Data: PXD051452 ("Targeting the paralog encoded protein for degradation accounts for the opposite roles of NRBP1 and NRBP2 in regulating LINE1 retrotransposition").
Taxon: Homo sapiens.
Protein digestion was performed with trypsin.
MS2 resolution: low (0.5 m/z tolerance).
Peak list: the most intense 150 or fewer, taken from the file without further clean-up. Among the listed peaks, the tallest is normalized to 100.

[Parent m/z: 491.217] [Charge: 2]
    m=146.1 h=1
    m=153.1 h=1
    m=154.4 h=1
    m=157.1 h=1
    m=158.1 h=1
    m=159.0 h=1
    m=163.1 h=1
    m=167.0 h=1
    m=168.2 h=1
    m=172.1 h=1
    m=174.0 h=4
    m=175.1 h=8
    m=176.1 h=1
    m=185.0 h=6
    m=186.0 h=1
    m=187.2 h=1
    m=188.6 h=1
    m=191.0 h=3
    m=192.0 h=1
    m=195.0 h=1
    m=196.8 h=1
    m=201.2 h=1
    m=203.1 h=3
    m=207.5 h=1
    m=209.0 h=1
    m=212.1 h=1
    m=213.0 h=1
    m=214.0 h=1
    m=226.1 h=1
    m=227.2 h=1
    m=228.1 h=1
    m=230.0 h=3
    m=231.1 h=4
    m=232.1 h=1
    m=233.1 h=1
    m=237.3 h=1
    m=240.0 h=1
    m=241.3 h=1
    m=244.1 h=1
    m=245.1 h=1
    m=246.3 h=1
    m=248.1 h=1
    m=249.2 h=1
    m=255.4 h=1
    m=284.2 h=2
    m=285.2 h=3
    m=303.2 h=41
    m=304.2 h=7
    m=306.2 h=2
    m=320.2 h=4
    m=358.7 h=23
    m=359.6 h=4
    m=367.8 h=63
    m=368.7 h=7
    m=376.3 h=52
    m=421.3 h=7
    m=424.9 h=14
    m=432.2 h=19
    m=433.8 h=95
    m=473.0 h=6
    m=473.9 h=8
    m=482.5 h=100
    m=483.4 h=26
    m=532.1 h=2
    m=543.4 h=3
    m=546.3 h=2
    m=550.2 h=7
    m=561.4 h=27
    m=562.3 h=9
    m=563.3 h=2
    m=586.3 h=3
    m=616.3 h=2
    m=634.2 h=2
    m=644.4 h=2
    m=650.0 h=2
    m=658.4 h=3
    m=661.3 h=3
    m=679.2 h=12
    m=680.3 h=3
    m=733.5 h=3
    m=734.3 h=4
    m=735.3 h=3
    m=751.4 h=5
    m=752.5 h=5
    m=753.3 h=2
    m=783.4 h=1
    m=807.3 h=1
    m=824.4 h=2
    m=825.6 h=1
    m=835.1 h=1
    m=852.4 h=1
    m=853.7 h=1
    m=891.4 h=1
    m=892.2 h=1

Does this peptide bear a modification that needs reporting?
Yes. On the peptide: oxidation to kynurenine on W3.

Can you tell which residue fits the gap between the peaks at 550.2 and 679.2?
With a residue mass of 129.0, glutamate (E) matches the gap of 129.0.

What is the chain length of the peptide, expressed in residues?
It contains 7 residues.

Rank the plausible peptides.
DDW[Trp->Kynurenin]EEKR, probability 90%

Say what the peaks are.
175.1 (y1+) | 203.1 (a2+) | 231.1 (b2+) | 285.2 (y2-H2O+) | 303.2 (y2+) | 376.3 (y5++) | 421.3 (b3+) | 424.9 (y6-H2O++) | 432.2 (y3+) | 433.8 (y6++) | 482.5 (parent-H2O++) | 532.1 (b4-H2O+) | 543.4 (y4-H2O+) | 550.2 (b4+) | 561.4 (y4+) | 562.3 (y4+ isotope) | 661.3 (b5-H2O+) | 679.2 (b5+) | 680.3 (b5+ isotope) | 734.3 (y5-NH3+) | 751.4 (y5+)

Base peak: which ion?
Identity of m/z 482.5: parent-H2O++ - the whole peptide after loss of water.

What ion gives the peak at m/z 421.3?
m/z 421.3 is identified as b3+, representing the first 3 residues (DDW), charge 1+.

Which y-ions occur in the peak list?
y1, y2, y3, y4, y5 and y6.